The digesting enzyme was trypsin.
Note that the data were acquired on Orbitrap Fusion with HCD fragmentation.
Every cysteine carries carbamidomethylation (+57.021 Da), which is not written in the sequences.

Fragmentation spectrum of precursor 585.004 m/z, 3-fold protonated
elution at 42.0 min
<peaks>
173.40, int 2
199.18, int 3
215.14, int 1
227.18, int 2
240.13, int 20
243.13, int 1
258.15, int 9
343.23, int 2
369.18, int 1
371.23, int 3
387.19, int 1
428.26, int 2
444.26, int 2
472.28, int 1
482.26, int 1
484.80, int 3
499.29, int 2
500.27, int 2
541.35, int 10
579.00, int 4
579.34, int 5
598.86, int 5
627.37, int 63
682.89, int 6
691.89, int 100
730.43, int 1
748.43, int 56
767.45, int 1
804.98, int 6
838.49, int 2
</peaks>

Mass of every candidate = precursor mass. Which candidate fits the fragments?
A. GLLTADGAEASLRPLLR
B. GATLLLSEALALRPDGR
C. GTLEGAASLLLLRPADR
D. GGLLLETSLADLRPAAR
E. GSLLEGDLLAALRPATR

E, peptide GSLLEGDLLAALRPATR. Matching the b and y ions to the spectrum gives 0 for A, 0 for B, 0 for C, 0 for D and 12 for E.

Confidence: 99%
What each peak is: 199.18 = int(LL-CO), 215.14 = int(LE-CO), 227.18 = int(LL), 240.13 = b3-H2O, 243.13 = int(LE), 258.15 = b3, 343.23 = a4, 371.23 = b4, 428.26 = y8²⁺, 444.26 = y4, 472.28 = a5, 482.26 = b5-H2O, 484.80 = y9²⁺, 499.29 = y14³⁺, 500.27 = b5, 541.35 = y10²⁺, 579.00 = precursor-H2O³⁺, 579.34 = precursor-H2O³⁺ M+1, 598.86 = y11²⁺, 627.37 = y12²⁺, 682.89 = y13-H2O²⁺, 691.89 = y13²⁺, 748.43 = y14²⁺, 767.45 = y7-NH3, 804.98 = y15²⁺, 838.49 = y8-NH3